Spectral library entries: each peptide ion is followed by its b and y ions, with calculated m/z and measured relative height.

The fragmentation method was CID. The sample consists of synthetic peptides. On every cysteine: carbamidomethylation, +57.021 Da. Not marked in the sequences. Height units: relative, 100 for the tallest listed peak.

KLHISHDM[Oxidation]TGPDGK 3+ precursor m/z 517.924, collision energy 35
m/z: 147.113; Int: 1 [y1],
m/z: 190.126; Int: 1 [b3++],
m/z: 204.134; Int: 26 [y2],
m/z: 242.186; Int: 3 [b2],
m/z: 246.668; Int: 1 [b4++],
m/z: 290.184; Int: 1 [b5++],
m/z: 319.161; Int: 1 [y3],
m/z: 358.714; Int: 4 [b6++],
m/z: 361.163; Int: 2 [y7++],
m/z: 379.245; Int: 2 [b3],
m/z: 416.214; Int: 7 [y4],
m/z: 416.227; Int: 7 [b7++],
m/z: 418.676; Int: 1 [y8++],
m/z: 473.235; Int: 3 [y5],
m/z: 487.206; Int: 3 [y9++],
m/z: 489.745; Int: 3 [b8++],
m/z: 492.329; Int: 5 [b4],
m/z: 530.722; Int: 6 [y10++],
m/z: 540.269; Int: 2 [b9++],
m/z: 568.779; Int: 4 [b10++],
m/z: 574.283; Int: 4 [y6],
m/z: 579.361; Int: 2 [b5],
m/z: 587.264; Int: 10 [y11++],
m/z: 617.306; Int: 1 [b11++],
m/z: 655.793; Int: 39 [y12++],
m/z: 674.819; Int: 100 [b12++],
m/z: 703.330; Int: 10 [b13++],
m/z: 712.335; Int: 20 [y13++],
m/z: 716.420; Int: 3 [b6],
m/z: 721.319; Int: 4 [y7],
m/z: 831.447; Int: 2 [b7],
m/z: 836.345; Int: 4 [y8],
m/z: 973.404; Int: 1 [y9],
m/z: 978.483; Int: 1 [b8],
m/z: 1060.436; Int: 3 [y10],
m/z: 1079.530; Int: 1 [b9],
m/z: 1136.552; Int: 1 [b10],
m/z: 1173.521; Int: 1 [y11],
m/z: 1233.604; Int: 1 [b11]

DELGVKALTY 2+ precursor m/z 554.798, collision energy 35
m/z: 182.081; Int: 29 [y1],
m/z: 245.077; Int: 44 [b2],
m/z: 283.129; Int: 43 [y2],
m/z: 298.176; Int: 1 [y5++],
m/z: 358.161; Int: 28 [b3],
m/z: 396.213; Int: 4 [y3],
m/z: 413.737; Int: 1 [b8++],
m/z: 415.182; Int: 18 [b4],
m/z: 432.763; Int: 13 [y8++],
m/z: 464.261; Int: 14 [b9++],
m/z: 467.250; Int: 8 [y4],
m/z: 497.284; Int: 1 [y9++],
m/z: 514.251; Int: 67 [b5],
m/z: 595.345; Int: 95 [y5],
m/z: 642.346; Int: 4 [b6],
m/z: 694.413; Int: 19 [y6],
m/z: 713.383; Int: 5 [b7],
m/z: 751.435; Int: 92 [y7],
m/z: 826.467; Int: 72 [b8],
m/z: 864.519; Int: 56 [y8],
m/z: 927.515; Int: 100 [b9],
m/z: 993.562; Int: 1 [y9]

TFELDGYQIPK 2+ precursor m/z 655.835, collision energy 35
m/z: 244.166; Int: 54 [y2],
m/z: 249.123; Int: 26 [b2],
m/z: 353.200; Int: 1 [y6++],
m/z: 357.250; Int: 21 [y3],
m/z: 378.166; Int: 30 [b3],
m/z: 410.714; Int: 1 [y7++],
m/z: 467.256; Int: 2 [y8++],
m/z: 485.308; Int: 15 [y4],
m/z: 491.250; Int: 19 [b4],
m/z: 531.777; Int: 12 [y9++],
m/z: 605.311; Int: 9 [y10++],
m/z: 606.277; Int: 28 [b5],
m/z: 648.372; Int: 11 [y5],
m/z: 663.298; Int: 1 [b6],
m/z: 705.393; Int: 42 [y6],
m/z: 820.420; Int: 66 [y7],
m/z: 826.362; Int: 11 [b7],
m/z: 933.504; Int: 55 [y8],
m/z: 954.420; Int: 21 [b8],
m/z: 1062.547; Int: 86 [y9],
m/z: 1067.504; Int: 100 [b9],
m/z: 1164.557; Int: 5 [b10],
m/z: 1209.615; Int: 1 [y10]

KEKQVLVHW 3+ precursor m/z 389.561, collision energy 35
m/z: 171.582; Int: 1 [y2++],
m/z: 193.624; Int: 1 [b3++],
m/z: 205.097; Int: 28 [y1],
m/z: 221.116; Int: 1 [y3++],
m/z: 258.145; Int: 4 [b2],
m/z: 277.658; Int: 8 [y4++],
m/z: 307.187; Int: 14 [b5++],
m/z: 327.192; Int: 5 [y5++],
m/z: 342.156; Int: 9 [y2],
m/z: 363.729; Int: 12 [b6++],
m/z: 386.240; Int: 1 [b3],
m/z: 391.221; Int: 1 [y6++],
m/z: 413.263; Int: 1 [b7++],
m/z: 441.224; Int: 30 [y3],
m/z: 455.269; Int: 9 [y7++],
m/z: 481.793; Int: 100 [b8++],
m/z: 514.298; Int: 2 [b4],
m/z: 519.790; Int: 18 [y8++],
m/z: 554.309; Int: 36 [y4],
m/z: 613.367; Int: 2 [b5],
m/z: 653.377; Int: 8 [y5],
m/z: 726.451; Int: 1 [b6],
m/z: 781.436; Int: 1 [y6],
m/z: 825.519; Int: 1 [b7]

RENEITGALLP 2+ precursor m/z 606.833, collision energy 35
m/z: 229.155; Int: 2 [y2],
m/z: 286.151; Int: 1 [b2],
m/z: 342.239; Int: 1 [y3],
m/z: 372.188; Int: 1 [b6++],
m/z: 400.194; Int: 1 [b3],
m/z: 413.276; Int: 1 [y4],
m/z: 436.217; Int: 1 [b8++],
m/z: 470.297; Int: 1 [y5],
m/z: 492.759; Int: 28 [b9++],
m/z: 529.237; Int: 1 [b4],
m/z: 549.301; Int: 100 [b10++],
m/z: 571.345; Int: 1 [y6],
m/z: 642.321; Int: 1 [b5],
m/z: 684.429; Int: 1 [y7],
m/z: 743.368; Int: 1 [b6],
m/z: 800.390; Int: 1 [b7],
m/z: 813.472; Int: 1 [y8],
m/z: 871.427; Int: 2 [b8],
m/z: 984.511; Int: 11 [b9],
m/z: 1097.595; Int: 18 [b10]

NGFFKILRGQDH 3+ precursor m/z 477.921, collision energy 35
m/z: 156.077; Int: 11 [y1],
m/z: 172.072; Int: 4 [b2],
m/z: 200.085; Int: 1 [y3++],
m/z: 228.596; Int: 1 [y4++],
m/z: 271.104; Int: 2 [y2],
m/z: 306.646; Int: 2 [y5++],
m/z: 319.140; Int: 19 [b3],
m/z: 363.188; Int: 5 [y6++],
m/z: 399.162; Int: 1 [y3],
m/z: 410.739; Int: 2 [b7++],
m/z: 419.730; Int: 24 [y7++],
m/z: 456.184; Int: 6 [y4],
m/z: 466.208; Int: 100 [b4],
m/z: 483.778; Int: 4 [y8++],
m/z: 488.790; Int: 4 [b8++],
m/z: 557.312; Int: 68 [y9++],
m/z: 581.330; Int: 2 [b10++],
m/z: 594.303; Int: 1 [b5],
m/z: 612.285; Int: 3 [y5],
m/z: 630.846; Int: 36 [y10++],
m/z: 638.844; Int: 45 [b11++],
m/z: 659.357; Int: 23 [y11++],
m/z: 707.388; Int: 1 [b6],
m/z: 725.369; Int: 3 [y6],
m/z: 820.472; Int: 1 [b7],
m/z: 838.453; Int: 2 [y7],
m/z: 976.573; Int: 1 [b8],
m/z: 1113.616; Int: 1 [y9]